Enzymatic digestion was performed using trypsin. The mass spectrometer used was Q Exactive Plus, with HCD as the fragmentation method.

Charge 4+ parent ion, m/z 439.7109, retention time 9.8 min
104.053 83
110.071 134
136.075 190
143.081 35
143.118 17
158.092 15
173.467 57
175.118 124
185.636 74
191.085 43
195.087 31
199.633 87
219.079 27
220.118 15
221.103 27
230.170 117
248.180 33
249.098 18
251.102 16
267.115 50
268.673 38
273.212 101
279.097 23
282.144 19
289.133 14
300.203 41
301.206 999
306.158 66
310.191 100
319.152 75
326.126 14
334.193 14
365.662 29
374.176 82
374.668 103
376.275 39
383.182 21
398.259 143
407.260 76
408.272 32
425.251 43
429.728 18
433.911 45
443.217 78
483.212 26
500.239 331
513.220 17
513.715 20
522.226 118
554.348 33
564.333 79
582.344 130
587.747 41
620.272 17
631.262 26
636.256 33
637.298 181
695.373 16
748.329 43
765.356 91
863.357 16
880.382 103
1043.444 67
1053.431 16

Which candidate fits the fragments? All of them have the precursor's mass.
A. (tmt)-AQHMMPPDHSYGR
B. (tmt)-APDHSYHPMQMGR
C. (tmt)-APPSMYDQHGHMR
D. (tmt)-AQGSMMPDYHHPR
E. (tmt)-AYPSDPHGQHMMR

C, namely (tmt)-APPSMYDQHGHMR.

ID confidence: confident, 99%
Annotated peaks: 104.053 is immonium M, 110.071 is immonium H, 136.075 is immonium Y, 158.092 is y1-NH3, 175.118 is y1, 191.085 is internal SM-CO, 195.087 is internal HG, 219.079 is internal SM, 230.170 is tag ion, 251.102 is internal YD-CO, 273.212 is a1, 279.097 is internal YD, 282.144 is internal PPS, 289.133 is y2-NH3, 301.206 is b1, 306.158 is y2, 319.152 is y5++, 326.126 is internal GHM, 374.668 is y6-NH3++, 383.182 is y6++, 398.259 is b2, 443.217 is y3, 483.212 is y4-NH3, 500.239 is y4, 513.220 is y8-H2O++, 513.715 is y8-NH3++, 522.226 is y8++, 554.348 is a4, 564.333 is b4-H2O, 582.344 is b4, 587.747 is y9++, 620.272 is y5-NH3, 631.262 is y10++, 637.298 is y5, 695.373 is b5-H2O, 748.329 is y6-NH3, 765.356 is y6, 863.357 is y7-NH3, 880.382 is y7, 1043.444 is y8